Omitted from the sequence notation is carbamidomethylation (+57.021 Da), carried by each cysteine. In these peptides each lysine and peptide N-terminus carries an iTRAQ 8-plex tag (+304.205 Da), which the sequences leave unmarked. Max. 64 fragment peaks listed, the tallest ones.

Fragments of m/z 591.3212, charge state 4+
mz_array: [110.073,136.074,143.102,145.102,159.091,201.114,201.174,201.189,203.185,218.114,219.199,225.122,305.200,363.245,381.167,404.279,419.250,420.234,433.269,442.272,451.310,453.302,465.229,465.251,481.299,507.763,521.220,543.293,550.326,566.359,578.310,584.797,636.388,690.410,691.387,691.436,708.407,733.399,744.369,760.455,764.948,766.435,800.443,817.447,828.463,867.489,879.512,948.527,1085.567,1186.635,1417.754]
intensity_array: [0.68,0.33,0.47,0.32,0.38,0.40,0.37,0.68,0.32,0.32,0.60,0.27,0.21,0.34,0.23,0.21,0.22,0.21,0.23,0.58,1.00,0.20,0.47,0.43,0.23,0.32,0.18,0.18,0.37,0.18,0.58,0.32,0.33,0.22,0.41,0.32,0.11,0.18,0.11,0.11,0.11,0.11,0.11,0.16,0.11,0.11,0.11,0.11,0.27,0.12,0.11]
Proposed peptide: CLIHEGATPISLEWK, secure, 99%
Monoisotopic mass: 2361.2976 Da; Backbone bonds with an ion: 8 of 14
Ions assigned: 451.310 (y1+); 766.435 (y3+); 879.512 (y4+); 465.251 (b1+); 828.463 (b4+); 507.763 (b6++); 1085.567 (b7+); 543.293 (b7++); 1186.635 (b8+); 948.527 (y5-H2O+); 584.797 (b8-H2O++); 733.399 (b11-H2O++); 550.326 (a2+); 110.073 (Imm-H); 159.091 (Imm-W)

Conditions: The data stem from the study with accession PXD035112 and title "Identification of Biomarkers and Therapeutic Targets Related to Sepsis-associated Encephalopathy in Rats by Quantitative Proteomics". This sample is of Rattus norvegicus origin. Conditions of this sample: strain: Sprague-Dawley; material: whole brain tissue; time: 24 h after surgery; mixed groups: cecal ligation and puncture sepsis and sham surgery. Cleavage enzyme: trypsin. Acquired on TripleTOF 5600.